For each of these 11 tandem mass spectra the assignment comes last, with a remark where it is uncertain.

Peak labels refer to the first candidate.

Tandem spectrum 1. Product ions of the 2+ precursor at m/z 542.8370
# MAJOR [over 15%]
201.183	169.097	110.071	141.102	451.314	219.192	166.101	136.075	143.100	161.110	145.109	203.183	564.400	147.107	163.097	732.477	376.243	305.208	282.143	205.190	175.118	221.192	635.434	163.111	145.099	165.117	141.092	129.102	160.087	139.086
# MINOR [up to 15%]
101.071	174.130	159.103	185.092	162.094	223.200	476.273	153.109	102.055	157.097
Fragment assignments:
y1 +K[iTRAQ8plex]	451.314
y2 +L	564.400
y3 +A	635.434
y4 +P	732.477
b2 +[Acetyl]-AA	185.092
b3 +P	282.143
a2	157.097
whole tag	305.208
Peptide call: [Acetyl]-AAPAPALK[iTRAQ8plex]
Probability: 90%
Error: -0.0 ppm; Intensity explained: 18%; Bond coverage: 6 of 7; Residues the ladder does not order: A1-A2

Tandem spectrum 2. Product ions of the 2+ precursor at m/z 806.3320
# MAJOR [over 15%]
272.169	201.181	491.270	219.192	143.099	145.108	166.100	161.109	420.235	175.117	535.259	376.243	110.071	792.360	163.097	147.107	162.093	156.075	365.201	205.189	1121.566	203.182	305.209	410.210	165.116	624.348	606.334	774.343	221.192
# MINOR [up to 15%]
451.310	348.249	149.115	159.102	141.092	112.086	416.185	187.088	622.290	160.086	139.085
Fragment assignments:
y1 +R	175.117
y2 +P	272.169
b1 +[iTRAQ8plex]-D	420.235
b2 +D	535.259
b3 +S	622.290
y6-H3PO4	624.348
b5-H3PO4	792.360
Imm-R-NH3	112.086
whole tag	305.209
Peptide call: [iTRAQ8plex]-DDSST[Phospho]PVSS[Phospho]PR
Probability: 55%
Alternative assignments: [iTRAQ8plex]-DDSS[Phospho]TPVSS[Phospho]PR (confidence 30%); [iTRAQ8plex]-DDSST[Phospho]PVS[Phospho]SPR (confidence 5%)
The peaks do not settle the modification site.

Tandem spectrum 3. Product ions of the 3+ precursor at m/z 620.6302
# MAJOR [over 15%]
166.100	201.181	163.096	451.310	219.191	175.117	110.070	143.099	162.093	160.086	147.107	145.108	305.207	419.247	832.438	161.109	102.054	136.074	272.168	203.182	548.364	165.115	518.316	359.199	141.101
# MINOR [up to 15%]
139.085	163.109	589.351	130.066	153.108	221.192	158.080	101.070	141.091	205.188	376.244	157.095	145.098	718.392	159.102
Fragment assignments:
y1 +R	175.117
y3 +PS	359.199
b1 +[iTRAQ8plex]-N	419.247
b2 +V	518.316
b3 +A	589.351
b4 +E	718.392
b5 +N	832.438
Imm-E	102.054
whole tag	305.207
Peptide call: [iTRAQ8plex]-NVAENLASGSSS[Phospho]PSR
Probability: 40%
Alternative assignments: [iTRAQ8plex]-NVAENLAS[Phospho]GSSSPSR (confidence 25%); [iTRAQ8plex]-NVAENLASGS[Phospho]SSPSR (confidence 10%); [iTRAQ8plex]-NVAENLASGSS[Phospho]SPSR (confidence 10%)
The peaks do not settle the modification site.

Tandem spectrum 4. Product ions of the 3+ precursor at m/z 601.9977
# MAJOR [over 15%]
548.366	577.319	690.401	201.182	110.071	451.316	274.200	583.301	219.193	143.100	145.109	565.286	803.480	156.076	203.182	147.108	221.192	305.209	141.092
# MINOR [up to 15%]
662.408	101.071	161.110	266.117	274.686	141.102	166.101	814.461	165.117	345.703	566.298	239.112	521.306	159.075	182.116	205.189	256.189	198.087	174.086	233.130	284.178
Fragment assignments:
y1 +K[iTRAQ8plex]	451.316
y2 +P	548.366
y2++	274.686
b3 +[iTRAQ8plex]-TGN	577.319
b4 +L	690.401
b5 +L	803.480
a4	662.408
Imm-Q	101.071
whole tag	305.209
Peptide call: [iTRAQ8plex]-TGNLLAS[Phospho]SQPK[iTRAQ8plex]
Probability: 65%
Alternative assignments: [iTRAQ8plex]-TGNLLASS[Phospho]QPK[iTRAQ8plex] (confidence 35%)
The peaks do not settle the modification site.

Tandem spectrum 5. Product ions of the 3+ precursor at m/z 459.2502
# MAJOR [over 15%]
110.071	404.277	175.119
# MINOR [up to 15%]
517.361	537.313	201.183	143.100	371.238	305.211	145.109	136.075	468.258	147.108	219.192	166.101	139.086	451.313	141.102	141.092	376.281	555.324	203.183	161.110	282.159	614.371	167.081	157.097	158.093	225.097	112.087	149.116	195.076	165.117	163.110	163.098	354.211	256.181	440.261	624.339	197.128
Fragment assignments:
y1 +R	175.119
y3 +PV	371.238
y5 +PS	555.324
b1 +[iTRAQ8plex]-V	404.277
b2 +I	517.361
y1-NH3	158.093
y3-NH3	354.211
y4-H2O	440.261
y5-H2O	537.313
y6-H3PO4	624.339
a1	376.281
PV internal	197.128
Imm-H	110.071
Imm-R-NH3	112.087
whole tag	305.211
Peptide call: [iTRAQ8plex]-VIHS[Phospho]PSPVR
Probability: 60%
Alternative assignments: [iTRAQ8plex]-VIHSPS[Phospho]PVR (confidence 35%)
The peaks do not settle the modification site.

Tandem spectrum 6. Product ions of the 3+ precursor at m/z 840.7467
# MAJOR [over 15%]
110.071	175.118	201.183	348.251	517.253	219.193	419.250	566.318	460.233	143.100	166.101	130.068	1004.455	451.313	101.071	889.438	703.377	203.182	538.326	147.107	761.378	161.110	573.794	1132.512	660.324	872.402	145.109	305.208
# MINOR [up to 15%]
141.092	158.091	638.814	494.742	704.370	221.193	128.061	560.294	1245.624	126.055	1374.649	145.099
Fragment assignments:
y1 +R	175.118
y6	660.324
y7 +T	761.378
y8 +Q	889.438
y9 +D	1004.455
y10 +Q	1132.512
y11 +L	1245.624
y12 +E	1374.649
b1 +[iTRAQ8plex]-N	419.250
b2 +F	566.318
b3 +H	703.377
b5++ +TD	460.233
b6++ +N	517.253
b7++ +I	573.794
y1-NH3	158.091
y8-NH3	872.402
a2	538.326
Imm-Q	101.071
Imm-H	110.071
Peptide call: [iTRAQ8plex]-NFHTDNIELQDQTAELGDR
Probability: 99%
Error: -0.5 ppm; Intensity explained: 56%; Bond coverage: 13 of 18; Residues the ladder does not order: T4-D5, A14-D18

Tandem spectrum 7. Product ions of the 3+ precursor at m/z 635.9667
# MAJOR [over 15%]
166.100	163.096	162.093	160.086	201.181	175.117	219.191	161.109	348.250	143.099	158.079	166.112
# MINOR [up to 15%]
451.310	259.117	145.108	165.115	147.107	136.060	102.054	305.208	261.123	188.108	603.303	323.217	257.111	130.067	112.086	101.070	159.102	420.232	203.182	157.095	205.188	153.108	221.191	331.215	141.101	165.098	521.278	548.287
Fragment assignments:
y1 +R	175.117
y2 +R	331.215
y2++	166.112
b2 +[iTRAQ8plex]-SE	521.278
p-H3PO4+++	603.303
Imm-E	102.054
Imm-R-NH3	112.086
Peptide call: [iTRAQ8plex]-SEAS[Phospho]VDSITEGDRR
Probability: 25%
Alternative assignments: [iTRAQ8plex]-S[Phospho]EASVDSITEGDRR (confidence 15%); [iTRAQ8plex]-SEASVDS[Phospho]ITEGDRR (confidence 10%); [iTRAQ8plex]-SEASVDSIT[Phospho]EGDRR (confidence 5%)
The peaks do not settle the modification site.

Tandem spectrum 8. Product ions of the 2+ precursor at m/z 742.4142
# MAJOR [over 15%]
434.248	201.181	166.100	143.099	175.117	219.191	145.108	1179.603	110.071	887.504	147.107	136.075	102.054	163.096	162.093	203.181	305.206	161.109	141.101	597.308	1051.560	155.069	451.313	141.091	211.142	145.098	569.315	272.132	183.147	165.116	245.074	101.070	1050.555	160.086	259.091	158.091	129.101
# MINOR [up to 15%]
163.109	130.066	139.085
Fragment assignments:
y1 +R	175.117
y8	887.504
y9 +Y	1050.555
b1 +[iTRAQ8plex]-E	434.248
b2 +Y	597.308
y1-NH3	158.091
y2-NH3	272.132
a2	569.315
Imm-E	102.054
Imm-Y	136.075
whole tag	305.206
Peptide call: [iTRAQ8plex]-EYPLFAAVNR
Probability: 90%
Error: +0.1 ppm; Intensity explained: 31%; Bond coverage: 3 of 9; Residues the ladder does not order: P3-N9

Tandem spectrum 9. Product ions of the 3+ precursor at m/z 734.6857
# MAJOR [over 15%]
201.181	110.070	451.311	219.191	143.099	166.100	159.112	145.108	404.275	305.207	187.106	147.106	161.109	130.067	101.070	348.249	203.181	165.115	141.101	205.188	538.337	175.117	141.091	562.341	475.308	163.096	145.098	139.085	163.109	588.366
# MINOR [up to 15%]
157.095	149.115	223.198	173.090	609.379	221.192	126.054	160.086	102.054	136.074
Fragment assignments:
y1 +K[iTRAQ8plex]	451.311
y2 +H	588.366
b1 +[iTRAQ8plex]-V	404.275
b3 +AS	562.341
Imm-H	110.070
Peptide call: [iTRAQ8plex]-VASIS[Phospho]TGSTC[Carbamidomethyl]S[Phospho]VHK[iTRAQ8plex]
Probability: 25%
Alternative assignments: [iTRAQ8plex]-VASIS[Phospho]TGS[Phospho]TC[Carbamidomethyl]SVHK[iTRAQ8plex] (confidence 10%); [iTRAQ8plex]-VASIS[Phospho]T[Phospho]GSTC[Carbamidomethyl]SVHK[iTRAQ8plex] (confidence 10%); [iTRAQ8plex]-VASIS[Phospho]TGST[Phospho]C[Carbamidomethyl]SVHK[iTRAQ8plex] (confidence 10%)
The peaks do not settle the modification site.

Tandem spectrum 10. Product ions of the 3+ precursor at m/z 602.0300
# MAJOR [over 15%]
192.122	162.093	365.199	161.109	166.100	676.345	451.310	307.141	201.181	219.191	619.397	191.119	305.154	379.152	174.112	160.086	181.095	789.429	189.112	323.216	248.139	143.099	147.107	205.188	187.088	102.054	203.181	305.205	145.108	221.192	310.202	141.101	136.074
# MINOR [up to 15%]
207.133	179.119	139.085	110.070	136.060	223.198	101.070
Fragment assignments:
y1 +K[iTRAQ8plex]	451.310
y3 +PA	619.397
y3++	310.202
b4	676.345
b5 +I	789.429
Imm-E	102.054
whole tag	305.205
Peptide call: [iTRAQ8plex]-GNAEIPTVVPAK[iTRAQ8plex]
Probability: 90%
Error: -1.9 ppm; Intensity explained: 17%; Bond coverage: 4 of 11; Residues the ladder does not order: G1-E4, P6-V9, P10-A11

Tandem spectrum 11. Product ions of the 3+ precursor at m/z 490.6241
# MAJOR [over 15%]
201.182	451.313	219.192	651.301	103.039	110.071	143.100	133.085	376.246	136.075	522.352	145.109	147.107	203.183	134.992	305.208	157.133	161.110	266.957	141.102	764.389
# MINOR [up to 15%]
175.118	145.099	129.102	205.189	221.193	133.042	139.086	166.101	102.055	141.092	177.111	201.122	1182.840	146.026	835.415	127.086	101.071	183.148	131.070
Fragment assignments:
y1 +K[iTRAQ8plex]	451.313
y2 +A	522.352
b1 +[iTRAQ8plex]-A	376.246
b3 +C[Carbamidomethyl]D	651.301
b4 +I	764.389
b5 +A	835.415
Imm-C(cam)	133.042
whole tag	305.208
Peptide call: [iTRAQ8plex]-AC[Carbamidomethyl]DIALAK[iTRAQ8plex]
Probability: 99%
Error: -1.9 ppm; Intensity explained: 28%; Bond coverage: 6 of 7; Residues the ladder does not order: C2-D3

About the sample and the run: This one is from Drosophila melanogaster. The study asks how Wolbachia (wMel) infection changes the phosphoproteome of the male reproductive system of Drosophila melanogaster, in relation to spermatogenesis. Male reproductive systems from Wolbachia-infected flies and uninfected (Wolbachia-free) flies were compared in three biological replicates each using iTRAQ labelling and phosphopeptide enrichment. Sample details: material: male reproductive system (testis, accessory gland, ejaculatory duct, ejaculatory bulb); extract: TiO2 phosphopeptide enrichment; mixed conditions: Wolbachia wMel-infected and uninfected males, 3 replicates each. Digest: trypsin. Mass spectrometer Q Exactive HF, fragmentation HCD.